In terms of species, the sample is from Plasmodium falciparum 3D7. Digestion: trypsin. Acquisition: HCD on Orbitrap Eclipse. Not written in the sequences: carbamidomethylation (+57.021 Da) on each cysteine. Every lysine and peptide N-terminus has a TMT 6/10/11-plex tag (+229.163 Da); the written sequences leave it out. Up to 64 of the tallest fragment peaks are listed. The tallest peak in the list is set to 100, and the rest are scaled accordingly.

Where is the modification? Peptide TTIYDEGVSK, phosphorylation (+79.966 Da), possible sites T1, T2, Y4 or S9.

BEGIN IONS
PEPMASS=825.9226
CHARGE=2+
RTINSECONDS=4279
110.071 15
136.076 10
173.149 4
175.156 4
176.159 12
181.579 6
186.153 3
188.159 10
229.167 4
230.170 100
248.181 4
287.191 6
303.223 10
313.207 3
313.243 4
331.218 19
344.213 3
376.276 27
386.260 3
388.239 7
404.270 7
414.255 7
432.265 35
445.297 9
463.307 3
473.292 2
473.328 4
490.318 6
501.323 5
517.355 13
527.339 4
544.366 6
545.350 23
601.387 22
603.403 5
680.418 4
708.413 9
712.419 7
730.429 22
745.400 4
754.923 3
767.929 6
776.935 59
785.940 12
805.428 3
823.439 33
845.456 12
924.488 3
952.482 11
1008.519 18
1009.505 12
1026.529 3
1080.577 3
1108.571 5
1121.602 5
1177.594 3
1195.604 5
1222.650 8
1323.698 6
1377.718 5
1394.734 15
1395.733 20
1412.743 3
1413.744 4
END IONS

The evidence from b5 at 823.439, b6 at 952.482 and b7 at 1009.505 fits S9 and not Y4. The site that agrees with b2 at 432.265, b5 at 823.439 and b6 at 952.482 is S9 and not T2. Supporting ion data: b1 at 331.218, b2 at 432.265 and b5 at 823.439. Fit: S9, not T1. TTIYDEGVS(ph)K, modified at S9.

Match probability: 99%
Ions assigned:
230.170: whole tag
776.935: precursor-H3PO4^2+
432.265: b2
823.439: b5
376.276: y1
545.350: b3
601.387: y4-H3PO4
730.429: y5-H3PO4
331.218: b1
1008.519: y7-H3PO4
517.355: a3
845.456: y6-H3PO4
1009.505: b7
952.482: b6
136.076: immonium Y
303.223: a1
445.297: y2-H3PO4
708.413: b4
1222.650: y9-H3PO4
404.270: a2
414.255: b2-H2O
544.366: y3-H3PO4
1121.602: y8-H3PO4
1108.571: b8
527.339: b3-H2O
680.418: a4
1177.594: b9-H3PO4
1080.577: a8
805.428: b5-H2O
924.488: a6